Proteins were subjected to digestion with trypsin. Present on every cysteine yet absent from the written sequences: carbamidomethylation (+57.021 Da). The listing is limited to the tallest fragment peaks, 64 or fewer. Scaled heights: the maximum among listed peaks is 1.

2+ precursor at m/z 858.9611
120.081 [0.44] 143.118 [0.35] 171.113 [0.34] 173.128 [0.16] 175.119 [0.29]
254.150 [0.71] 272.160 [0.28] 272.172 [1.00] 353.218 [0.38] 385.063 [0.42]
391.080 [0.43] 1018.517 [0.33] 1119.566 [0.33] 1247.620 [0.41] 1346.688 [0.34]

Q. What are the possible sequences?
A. GLTVVQTFQ(+0.98)ELVEPR (90%)

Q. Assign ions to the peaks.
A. 120.081 is immonium F | 143.118 is a2 | 171.113 is b2 | 175.119 is y1 | 254.150 is b3-H2O | 272.160 is b3 | 272.172 is y2 | 353.218 is b4-H2O | 1018.517 is y8 | 1119.566 is y9 | 1247.620 is y10 | 1346.688 is y11

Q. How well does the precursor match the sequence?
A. m/z calculated: 858.9620. Resulting error: -1.0 ppm.

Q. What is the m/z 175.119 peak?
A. The signal at m/z 175.119 is annotated y1: the last residue (R), charge 1+.

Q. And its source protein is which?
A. Farnesyl pyrophosphate synthase (Fdps, P05369), residues 61 to 75; it is shared, with other genes numbering 1.

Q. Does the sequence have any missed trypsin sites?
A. Count: 0.